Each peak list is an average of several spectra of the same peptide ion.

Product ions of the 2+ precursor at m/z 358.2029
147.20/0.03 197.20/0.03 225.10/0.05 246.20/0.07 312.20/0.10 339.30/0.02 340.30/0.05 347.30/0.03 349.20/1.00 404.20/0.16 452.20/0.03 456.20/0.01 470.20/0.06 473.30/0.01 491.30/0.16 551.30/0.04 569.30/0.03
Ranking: {"E(-18.01)LSGTVK": "confident"}
Molecular formula: C31H54N8O11
Order not shown by the fragments: E1-L2
Peak annotations: y1 147.20; a2 197.20; b2 225.10; y2 246.20; b3 312.20; y3 347.30; parent-18(2+) 349.20; y4 404.20; b5-18 452.20; b5 470.20; y5-18 473.30; y5 491.30; b6-18 551.30; b6 569.30

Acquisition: Taxonomy: Schizosaccharomyces pombe. The fragmentation method was CID. Fragment masses are of low resolution, good to about 0.5 m/z.